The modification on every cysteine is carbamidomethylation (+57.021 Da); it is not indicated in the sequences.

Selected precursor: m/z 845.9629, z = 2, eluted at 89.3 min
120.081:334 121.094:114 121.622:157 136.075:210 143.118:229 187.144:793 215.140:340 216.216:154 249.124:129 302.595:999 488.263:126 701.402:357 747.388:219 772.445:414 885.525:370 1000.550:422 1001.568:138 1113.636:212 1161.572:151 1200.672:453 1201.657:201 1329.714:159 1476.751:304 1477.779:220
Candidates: {"TIFESLDIAWNLLR": "99%"}
Chemical formula: C79H123N19O22; Theoretical neutral mass: 1689.9090 Da; Error: +1.3 ppm; Explained intensity: 53%; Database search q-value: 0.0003; Source protein: Vacuolar proton pump subunit B (ASPBRDRAFT_412521, A0A1L9UY17); Residues: 445-458; Order taken from the database: T1-I2, W10-R14
Fragment annotation: 701.402 (y5), 772.445 (y6), 885.525 (y7), 1000.550 (y8), 1113.636 (y9), 1200.672 (y10), 1329.714 (y11), 215.140 (b2), 187.144 (a2), 120.081 (immonium F)

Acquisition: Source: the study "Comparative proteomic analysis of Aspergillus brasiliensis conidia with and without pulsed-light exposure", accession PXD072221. Taxonomy: Aspergillus brasiliensis CBS 101740. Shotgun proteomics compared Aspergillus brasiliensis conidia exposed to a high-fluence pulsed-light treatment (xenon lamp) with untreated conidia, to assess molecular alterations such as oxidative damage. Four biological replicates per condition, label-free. enzyme=trypsin. The mass spectrometer used for acquisition was Q Exactive HF.